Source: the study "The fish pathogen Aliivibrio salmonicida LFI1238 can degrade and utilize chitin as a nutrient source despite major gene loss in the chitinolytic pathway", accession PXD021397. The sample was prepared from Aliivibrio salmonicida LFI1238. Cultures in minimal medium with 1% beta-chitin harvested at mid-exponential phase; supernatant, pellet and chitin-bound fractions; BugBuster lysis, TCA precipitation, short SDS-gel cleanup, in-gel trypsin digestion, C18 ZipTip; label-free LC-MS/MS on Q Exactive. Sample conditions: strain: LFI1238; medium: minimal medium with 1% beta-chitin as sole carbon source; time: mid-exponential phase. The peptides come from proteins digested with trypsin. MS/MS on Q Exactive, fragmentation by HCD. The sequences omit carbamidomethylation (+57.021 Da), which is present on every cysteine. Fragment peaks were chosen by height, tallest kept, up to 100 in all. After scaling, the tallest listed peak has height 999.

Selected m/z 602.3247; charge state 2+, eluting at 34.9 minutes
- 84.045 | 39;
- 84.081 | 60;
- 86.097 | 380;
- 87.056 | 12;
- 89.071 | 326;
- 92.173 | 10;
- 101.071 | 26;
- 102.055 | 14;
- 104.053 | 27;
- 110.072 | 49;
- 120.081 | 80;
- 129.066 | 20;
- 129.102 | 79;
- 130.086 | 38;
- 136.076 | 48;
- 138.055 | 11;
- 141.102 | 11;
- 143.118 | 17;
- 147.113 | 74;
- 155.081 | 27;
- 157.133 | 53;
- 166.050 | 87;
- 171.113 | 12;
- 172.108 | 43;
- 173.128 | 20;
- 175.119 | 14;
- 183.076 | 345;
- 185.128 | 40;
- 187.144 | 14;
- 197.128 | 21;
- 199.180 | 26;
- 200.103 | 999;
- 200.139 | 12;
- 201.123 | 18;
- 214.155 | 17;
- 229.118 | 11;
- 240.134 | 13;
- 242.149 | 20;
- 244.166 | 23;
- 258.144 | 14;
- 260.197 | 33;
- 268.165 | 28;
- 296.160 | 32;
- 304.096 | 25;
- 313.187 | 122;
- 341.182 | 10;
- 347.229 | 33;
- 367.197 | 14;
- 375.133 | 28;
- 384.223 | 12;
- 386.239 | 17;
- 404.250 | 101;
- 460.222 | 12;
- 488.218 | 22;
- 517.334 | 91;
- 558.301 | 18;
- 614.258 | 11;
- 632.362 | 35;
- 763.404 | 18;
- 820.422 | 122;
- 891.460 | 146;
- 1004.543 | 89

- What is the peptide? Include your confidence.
  AQIAGMDIGSLK - 0.99

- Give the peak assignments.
  - y(1)+, 147.113
- y(2)+, 260.197
- y(3)+, 347.229
- y(4)+, 404.250
- y(5)+, 517.334
- y(6)+, 632.362
- y(7)+, 763.404
- y(8)+, 820.422
- y(9)+, 891.460
- y(10)+, 1004.543
- b(2)+, 200.103
- b(3)+, 313.187
- b(4)+, 384.223
- y(1)-H2O+, 129.102
- y(1)-NH3+, 130.086
- y(4)-H2O+, 386.239
- b(2)-NH3+, 183.076
- b(3)-NH3+, 296.160
- b(4)-NH3+, 367.197
- a(2)+, 172.108
- int(AG), 129.066
- int(IG-CO), 143.118
- int(IA-CO), 157.133
- int(IG), 171.113
- int(SL-CO), 173.128
- int(IA), 185.128
- int(SL), 201.123
- int(QI-CO), 214.155
- int(DI), 229.118
- int(IGS-H2O), 240.134
- int(QI), 242.149
- int(IGS), 258.144
- int(GMD), 304.096
- int(AGMD), 375.133
- Q-NH3 immonium, 84.045
- K-NH3 immonium, 84.081
- L/I immonium, 86.097
- Q immonium, 101.071
- M immonium, 104.053